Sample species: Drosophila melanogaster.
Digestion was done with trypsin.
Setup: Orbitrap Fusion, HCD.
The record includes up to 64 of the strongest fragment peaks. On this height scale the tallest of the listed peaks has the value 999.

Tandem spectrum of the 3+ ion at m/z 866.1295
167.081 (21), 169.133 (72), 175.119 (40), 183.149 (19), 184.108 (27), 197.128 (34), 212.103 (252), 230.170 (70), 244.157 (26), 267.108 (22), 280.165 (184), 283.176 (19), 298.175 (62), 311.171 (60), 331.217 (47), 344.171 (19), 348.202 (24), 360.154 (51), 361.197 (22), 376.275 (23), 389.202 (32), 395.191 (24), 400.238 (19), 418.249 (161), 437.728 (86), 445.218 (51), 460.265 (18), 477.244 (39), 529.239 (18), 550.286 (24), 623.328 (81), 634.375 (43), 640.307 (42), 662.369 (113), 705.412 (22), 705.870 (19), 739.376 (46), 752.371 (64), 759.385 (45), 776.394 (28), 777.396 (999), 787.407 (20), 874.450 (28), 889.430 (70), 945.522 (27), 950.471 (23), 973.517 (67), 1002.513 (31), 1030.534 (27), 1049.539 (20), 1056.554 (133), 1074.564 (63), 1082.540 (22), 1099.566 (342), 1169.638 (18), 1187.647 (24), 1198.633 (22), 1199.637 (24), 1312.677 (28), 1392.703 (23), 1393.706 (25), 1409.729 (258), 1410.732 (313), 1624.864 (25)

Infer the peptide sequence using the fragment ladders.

Precursor m/z = 866.1295, charge = 3+, neutral mass = 2595.367 Da.

From a start of water plus a proton (19.018), the y ions read from the C-terminal end:
y1 175.119: +156.101 = R
y2 361.197: +186.078 = W
y3 460.265: +99.068 = V
y4 623.328: +163.063 = Y
y5 752.371: +129.043 = E
y6 889.430: +137.059 = H
y7 1002.513: +113.083 = L/I
y8 1099.566: +97.053 = P
y9 1198.633: +99.067 = V
y10 1312.677: +114.044 = N
y11 1409.729: +97.052 = P
Subtracting the last y ion from MH+: 1186.64 = a stretch that the mass alone does not identify

From the N-terminus, the b series, with one proton (1.007) as its origin:
b1 331.217: +330.210 = T with the terminal +229.16
b2 418.249: +87.032 = S
b4 662.369: +244.120 = perhaps F + P, or L/I + M (order unknown)
b5 777.396: +115.027 = D
b6 874.450: +97.054 = P
b7 973.517: +99.067 = V
b8 1074.564: +101.047 = T
b9 1187.647: +113.083 = L/I

Sequence with mass gaps: (tmt)-TS<gap 244.120>DPVTLPNVPLHEYVWR. Each L may be isoleucine.

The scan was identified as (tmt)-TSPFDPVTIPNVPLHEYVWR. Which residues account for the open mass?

244.120 Da is PF, whose residues add up to 244.121.
Peptide mass: 2595.369 Da (calculated).

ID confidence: 99%
Peak identities: 175.119 y1, 361.197 y2, 460.265 y3, 623.328 y4, 752.371 y5, 889.430 y6, 445.218 y6^2+, 1002.513 y7, 1099.566 y8, 550.286 y8^2+, 1198.633 y9, 1312.677 y10, 1409.729 y11, 331.217 b1, 418.249 b2, 662.369 b4, 777.396 b5, 874.450 b6, 973.517 b7, 1074.564 b8, 1187.647 b9, 344.171 y2-NH3, 1082.540 y8-NH3, 1392.703 y11-NH3, 400.238 b2-H2O, 759.385 b5-H2O, 1056.554 b8-H2O, 1169.638 b9-H2O, 634.375 a4, 945.522 a7, 169.133 internal-PV-CO, 184.108 internal-PN-CO, 197.128 internal-PV, 212.103 internal-PN, 267.108 internal-HE, 280.165 internal-PVT-H2O, 298.175 internal-PVT, 311.171 internal-PNV, 348.202 internal-PLH, 360.154 internal-PFD, 477.244 internal-PLHE, 529.239 internal-HEYV, 640.307 internal-PLHEY, 739.376 internal-PLHEYV, 230.170 intact tag, 1199.637 y9 iso1, 1393.706 y11-NH3 iso1, 1410.732 y11 iso1